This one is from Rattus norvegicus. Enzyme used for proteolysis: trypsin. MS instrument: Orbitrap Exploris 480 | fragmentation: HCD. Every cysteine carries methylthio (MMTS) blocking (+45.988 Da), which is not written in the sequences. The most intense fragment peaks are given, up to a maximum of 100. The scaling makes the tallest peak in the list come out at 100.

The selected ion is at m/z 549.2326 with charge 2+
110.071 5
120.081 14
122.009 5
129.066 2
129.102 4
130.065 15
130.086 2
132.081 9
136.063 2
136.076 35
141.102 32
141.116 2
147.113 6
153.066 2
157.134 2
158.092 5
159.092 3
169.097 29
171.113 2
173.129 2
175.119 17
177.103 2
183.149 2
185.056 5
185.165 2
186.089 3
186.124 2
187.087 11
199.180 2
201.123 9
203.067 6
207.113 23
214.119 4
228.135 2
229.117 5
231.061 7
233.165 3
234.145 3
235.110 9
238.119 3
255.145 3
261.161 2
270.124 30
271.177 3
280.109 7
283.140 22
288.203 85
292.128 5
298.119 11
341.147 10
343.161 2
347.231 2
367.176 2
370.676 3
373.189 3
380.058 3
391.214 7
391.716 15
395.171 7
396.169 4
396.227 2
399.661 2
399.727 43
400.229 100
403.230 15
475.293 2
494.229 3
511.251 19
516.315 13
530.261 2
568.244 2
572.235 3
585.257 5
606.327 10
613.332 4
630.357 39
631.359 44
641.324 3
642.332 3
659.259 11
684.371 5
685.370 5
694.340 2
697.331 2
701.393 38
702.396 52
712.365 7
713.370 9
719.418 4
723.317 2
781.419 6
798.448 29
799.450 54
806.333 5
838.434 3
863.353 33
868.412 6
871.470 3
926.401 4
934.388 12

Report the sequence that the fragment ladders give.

Precursor at m/z 549.2326 and 2+, hence neutral mass 1096.451 Da.

With water plus a proton (19.018) as the starting point, the y ladder from the C-terminus reads:
y1 175.119: +156.101 = R
y ion 572.235: +397.116 = an unresolved gap
y ion 659.259: +87.024 = S
y ion 806.333: +147.074 = F
y ion 863.353: +57.020 = G
y ion 934.388: +71.035 = A
What is left from the last y ion to MH+: 163.07 = Y

b series, N-terminal residue first, counted from a proton (1.007):
b2 235.110: +234.103 = a gap (could be A + Y, or F + S, or H + P, in either order)
b3 292.128: +57.018 = G

From these steps alone: YAGFS(397.116 Da)R.

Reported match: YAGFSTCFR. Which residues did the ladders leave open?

397.116 = TC(mmts)F (calculated 397.113)
The whole peptide comes to 1096.447 Da, against 1096.451 measured.

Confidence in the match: 99%
What each peak is: {"y1": 175.12, "y4": 572.24, "y5": 659.26, "y6": 806.33, "y7": 863.35, "y8": 934.39, "b2": 235.11, "b3": 292.13, "y1-NH3": 158.09, "a2": 207.11, "Imm-F": 120.08, "Imm-Y": 136.08}
Likely also present: DDCLMQLSK (2+, m/z 549.74): y1 147.11, b2 231.06, y2 234.15, y3 347.23, b3 380.06, y5 606.33, y7 868.41